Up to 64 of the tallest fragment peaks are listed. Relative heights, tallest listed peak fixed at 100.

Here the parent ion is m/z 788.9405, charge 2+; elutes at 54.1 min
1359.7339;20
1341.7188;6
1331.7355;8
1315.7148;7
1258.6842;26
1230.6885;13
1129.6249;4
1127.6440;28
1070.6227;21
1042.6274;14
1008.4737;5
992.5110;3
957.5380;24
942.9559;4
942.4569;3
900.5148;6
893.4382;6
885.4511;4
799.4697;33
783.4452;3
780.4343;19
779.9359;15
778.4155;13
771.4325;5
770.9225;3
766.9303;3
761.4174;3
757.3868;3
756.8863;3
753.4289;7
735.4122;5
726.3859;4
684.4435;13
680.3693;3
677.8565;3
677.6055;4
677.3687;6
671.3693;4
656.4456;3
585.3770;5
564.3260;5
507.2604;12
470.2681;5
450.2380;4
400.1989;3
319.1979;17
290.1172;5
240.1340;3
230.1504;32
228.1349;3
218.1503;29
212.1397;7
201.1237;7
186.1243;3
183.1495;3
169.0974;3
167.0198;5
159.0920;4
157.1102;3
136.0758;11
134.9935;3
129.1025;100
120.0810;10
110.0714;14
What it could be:
- RTLTIVDTGIGMTKA, 50%
- RTLTLVDTGIGMTKA, 50%
I/L variants: identical fragment masses.
Observed mass: 1575.866 Da
Assigned peaks for the first candidate: 201.1237 -> y2-NH3, 212.1397 -> internal TK-H2O, 218.1503 -> y2, 228.1349 -> internal GIG, 230.1504 -> internal TK, 290.1172 -> internal GMT, 319.1979 -> y3, 450.2380 -> y4, 470.2681 -> b9-H2O++, 507.2604 -> y5, 564.3260 -> b11++, 585.3770 -> b5, 656.4456 -> a6, 671.3693 -> b13-H2O++, 677.3687 -> y7, 680.3693 -> b13++, 684.4435 -> b6, 735.4122 -> b14-H2O++, 778.4155 -> y8, 779.9359 -> prec-H2O++, 780.4343 -> prec-NH3++, 799.4697 -> b7, 893.4382 -> y9, 900.5148 -> b8, 957.5380 -> b9, 992.5110 -> y10, 1042.6274 -> a10, 1070.6227 -> b10, 1127.6440 -> b11, 1230.6885 -> a12, 1258.6842 -> b12, 1331.7355 -> a13, 1341.7188 -> b13-H2O, 1359.7339 -> b13

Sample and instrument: Organisms in this study: Escherichia coli and Homo sapiens. The study asks whether proteasome-derived peptides act as antimicrobial defense peptides and how proteasome composition changes during bacterial infection. A549 lung epithelial cells were infected with Salmonella enterica for 1 or 4 hours in triplicate and analysed by whole-cell shotgun proteomics, peptidomics of proteasome-derived peptides (MAPP) and proteasome pull-down proteomics. The sample: strain: A549; material: cells. Note that the peptides were measured with no protease digestion. How were the spectra acquired? On Orbitrap Exploris 480, using HCD.